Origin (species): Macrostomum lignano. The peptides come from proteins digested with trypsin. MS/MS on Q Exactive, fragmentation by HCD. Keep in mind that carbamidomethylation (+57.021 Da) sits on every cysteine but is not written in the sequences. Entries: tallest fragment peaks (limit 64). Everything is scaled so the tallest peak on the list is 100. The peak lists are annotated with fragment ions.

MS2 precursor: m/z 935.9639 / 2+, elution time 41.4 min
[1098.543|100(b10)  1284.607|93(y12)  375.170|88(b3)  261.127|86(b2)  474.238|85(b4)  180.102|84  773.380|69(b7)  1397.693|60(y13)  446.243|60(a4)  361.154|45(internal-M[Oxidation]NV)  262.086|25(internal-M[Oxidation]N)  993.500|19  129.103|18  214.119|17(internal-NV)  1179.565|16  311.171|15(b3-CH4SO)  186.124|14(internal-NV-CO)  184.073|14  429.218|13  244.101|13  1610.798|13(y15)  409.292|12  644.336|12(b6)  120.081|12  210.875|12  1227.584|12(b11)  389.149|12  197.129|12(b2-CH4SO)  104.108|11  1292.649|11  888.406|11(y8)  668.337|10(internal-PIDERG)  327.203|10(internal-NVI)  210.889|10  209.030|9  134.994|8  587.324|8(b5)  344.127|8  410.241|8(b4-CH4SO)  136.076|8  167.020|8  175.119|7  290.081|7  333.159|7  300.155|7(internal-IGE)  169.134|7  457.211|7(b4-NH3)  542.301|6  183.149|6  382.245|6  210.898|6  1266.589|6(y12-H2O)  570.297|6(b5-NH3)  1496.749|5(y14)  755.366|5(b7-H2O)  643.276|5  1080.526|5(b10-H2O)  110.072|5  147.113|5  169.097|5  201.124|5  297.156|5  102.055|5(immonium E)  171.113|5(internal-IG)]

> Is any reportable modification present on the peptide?
Yes, it is modified: oxidation on M2.

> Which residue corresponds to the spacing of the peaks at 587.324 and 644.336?
Gap of 57.012 observed, consistent with residue mass 57.021 for glycine (G).

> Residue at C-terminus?
Serine [S].

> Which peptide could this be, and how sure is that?
IM[Oxidation]NVIGEPIDERGPIDS
Confidence in the match: firm

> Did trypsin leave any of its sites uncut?
After R12; 1 in total.

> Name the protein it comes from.
ATP synthase subunit beta (A0A1I8ILV0), residues 450 to 466 (other genes whose proteins hold it: 9).